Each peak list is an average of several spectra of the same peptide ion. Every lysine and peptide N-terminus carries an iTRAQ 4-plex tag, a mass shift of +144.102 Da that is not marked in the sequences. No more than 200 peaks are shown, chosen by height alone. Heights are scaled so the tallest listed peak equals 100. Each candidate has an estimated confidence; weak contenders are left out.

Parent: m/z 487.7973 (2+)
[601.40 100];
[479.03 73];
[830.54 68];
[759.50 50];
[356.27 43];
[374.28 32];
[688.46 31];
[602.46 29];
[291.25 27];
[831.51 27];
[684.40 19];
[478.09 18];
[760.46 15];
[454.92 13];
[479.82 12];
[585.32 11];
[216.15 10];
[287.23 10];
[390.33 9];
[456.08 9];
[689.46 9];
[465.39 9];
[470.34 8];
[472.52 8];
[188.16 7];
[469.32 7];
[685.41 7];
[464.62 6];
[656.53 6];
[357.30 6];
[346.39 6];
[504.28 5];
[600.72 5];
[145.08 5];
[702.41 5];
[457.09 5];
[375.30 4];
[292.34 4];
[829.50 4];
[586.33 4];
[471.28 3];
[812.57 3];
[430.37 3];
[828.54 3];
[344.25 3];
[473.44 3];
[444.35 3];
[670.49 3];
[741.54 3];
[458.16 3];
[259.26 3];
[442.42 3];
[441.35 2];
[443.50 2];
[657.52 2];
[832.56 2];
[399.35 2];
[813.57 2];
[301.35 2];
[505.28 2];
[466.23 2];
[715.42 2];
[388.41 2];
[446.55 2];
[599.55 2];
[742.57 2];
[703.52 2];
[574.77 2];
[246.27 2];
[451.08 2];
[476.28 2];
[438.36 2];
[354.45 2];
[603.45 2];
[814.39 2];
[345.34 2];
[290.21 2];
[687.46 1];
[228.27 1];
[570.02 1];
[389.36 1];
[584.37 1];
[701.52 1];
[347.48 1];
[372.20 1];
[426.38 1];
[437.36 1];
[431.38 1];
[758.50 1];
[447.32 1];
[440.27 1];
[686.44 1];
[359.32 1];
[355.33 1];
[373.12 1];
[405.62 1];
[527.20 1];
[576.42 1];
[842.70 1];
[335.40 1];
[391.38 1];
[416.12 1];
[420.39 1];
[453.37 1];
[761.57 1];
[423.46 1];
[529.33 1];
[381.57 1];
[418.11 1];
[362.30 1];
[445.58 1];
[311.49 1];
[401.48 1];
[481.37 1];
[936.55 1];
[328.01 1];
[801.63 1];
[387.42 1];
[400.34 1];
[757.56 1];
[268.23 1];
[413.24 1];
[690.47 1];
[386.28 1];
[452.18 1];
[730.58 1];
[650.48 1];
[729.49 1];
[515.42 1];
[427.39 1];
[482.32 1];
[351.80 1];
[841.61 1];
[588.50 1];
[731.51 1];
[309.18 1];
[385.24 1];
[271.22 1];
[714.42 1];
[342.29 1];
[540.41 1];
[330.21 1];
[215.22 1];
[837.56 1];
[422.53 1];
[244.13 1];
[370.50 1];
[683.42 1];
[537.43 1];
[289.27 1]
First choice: AASPNVK, probability 0.99
Molecular formula: C37[13C]6H75N11[15N]2O12 | Calculated monoisotopic mass: 973.5800 Da | Share of listed intensity explained: 60% | Source protein: Malate dehydrogenase [NADP], chloroplastic (At5g58330, Q8H1E2) | Organism: Arabidopsis thaliana
Peak assignments:
188.16  a1
216.15  b1
259.26  a2
287.23  b2
291.25  y1
301.35  y4(2+)
346.39  a3
356.27  b3-18
357.30  b3-18+i
374.28  b3
375.30  b3+i
390.33  y2
391.38  y2+i
471.28  b4
479.03  prec-18(2+)
504.28  y3
505.28  y3+i
585.32  b5
586.33  b5+i
601.40  y4
602.46  y4+i
670.49  y5-18
684.40  b6
685.41  b6+i
688.46  y5
689.46  y5+i
741.54  y6-18
759.50  y6
760.46  y6+i

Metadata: organism=Arabidopsis thaliana. Peptides were fragmented with CID. Fragment m/z values are accurate only to about 0.5.